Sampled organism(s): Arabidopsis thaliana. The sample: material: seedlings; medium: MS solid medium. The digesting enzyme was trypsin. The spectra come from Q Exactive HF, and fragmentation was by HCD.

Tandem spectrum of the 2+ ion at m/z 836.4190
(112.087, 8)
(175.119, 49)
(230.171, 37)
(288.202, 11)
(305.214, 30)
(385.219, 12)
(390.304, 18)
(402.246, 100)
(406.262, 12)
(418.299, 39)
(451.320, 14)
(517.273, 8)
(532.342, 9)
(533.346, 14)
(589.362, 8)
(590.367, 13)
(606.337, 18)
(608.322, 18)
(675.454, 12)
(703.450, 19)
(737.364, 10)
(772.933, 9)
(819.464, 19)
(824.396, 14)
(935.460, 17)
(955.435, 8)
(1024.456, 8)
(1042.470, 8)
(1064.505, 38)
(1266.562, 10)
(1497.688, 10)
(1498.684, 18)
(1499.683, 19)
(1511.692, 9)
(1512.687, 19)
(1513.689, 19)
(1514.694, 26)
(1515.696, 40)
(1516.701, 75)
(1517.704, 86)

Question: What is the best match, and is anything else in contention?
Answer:
1. [+304.2071]-TSDESMSIDNLR	0.90

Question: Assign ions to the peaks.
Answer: 175.119 is y1, 288.202 is y2, 402.246 is y3, 517.273 is y4, 935.460 is y8, 1064.505 is y9, 1266.562 is y11, 406.262 is b1, 608.322 is b3, 737.364 is b4, 824.396 is b5, 955.435 is b6, 1042.470 is b7, 385.219 is y3-NH3, 1024.456 is b7-H2O, 112.087 is immonium R-NH3, 305.214 is intact tag

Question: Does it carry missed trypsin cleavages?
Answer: No missed sites.

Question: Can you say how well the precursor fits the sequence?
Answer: The error is +7.7 ppm, given a calculated m/z of 836.4126.

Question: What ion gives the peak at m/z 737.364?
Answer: The peak at m/z 737.364 belongs to b4, i.e. the first 4 residues (TSDE), charge 1+.

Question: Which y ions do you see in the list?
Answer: y1, y2, y3, y4, y8, y9 and y11.